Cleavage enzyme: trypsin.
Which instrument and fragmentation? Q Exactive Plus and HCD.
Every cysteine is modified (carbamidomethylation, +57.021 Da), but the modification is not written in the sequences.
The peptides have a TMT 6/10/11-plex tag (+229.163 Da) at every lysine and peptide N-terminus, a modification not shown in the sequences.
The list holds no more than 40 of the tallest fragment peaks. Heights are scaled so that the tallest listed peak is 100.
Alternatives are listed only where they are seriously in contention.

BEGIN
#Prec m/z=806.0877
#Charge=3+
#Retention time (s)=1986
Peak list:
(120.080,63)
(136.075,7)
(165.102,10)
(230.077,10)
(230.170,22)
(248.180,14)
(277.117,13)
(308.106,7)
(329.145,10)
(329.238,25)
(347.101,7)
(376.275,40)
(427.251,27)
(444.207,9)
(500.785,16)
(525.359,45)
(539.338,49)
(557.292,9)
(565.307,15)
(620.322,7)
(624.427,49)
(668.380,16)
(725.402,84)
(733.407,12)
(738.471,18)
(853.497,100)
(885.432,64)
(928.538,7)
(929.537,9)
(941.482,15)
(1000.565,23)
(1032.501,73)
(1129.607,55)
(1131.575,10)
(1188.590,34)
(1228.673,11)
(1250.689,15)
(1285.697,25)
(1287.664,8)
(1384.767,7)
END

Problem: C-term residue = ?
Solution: Lysine (K)

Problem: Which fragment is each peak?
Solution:
120.080 → imm(F)
136.075 → imm(Y)
230.077 → int ND
230.170 → whole tag
277.117 → int FE
308.106 → int FC
329.145 → int VND
329.238 → b1+
347.101 → int CGE
376.275 → y1+
525.359 → b3+
539.338 → y2+
624.427 → b4+
668.380 → y3+
725.402 → y4+
738.471 → b5+
853.497 → b6+
885.432 → y5+
1000.565 → b7+
1032.501 → y6+
1129.607 → b8+
1131.575 → y7+
1188.590 → y8+
1228.673 → b9+
1285.697 → b10+
1287.664 → y9+
1384.767 → b11+

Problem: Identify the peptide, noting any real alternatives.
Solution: VPVVNDFEVGVFCGEYK (confidence 0.99)

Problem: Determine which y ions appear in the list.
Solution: y1, y2, y3, y4, y5, y6, y7, y8 and y9.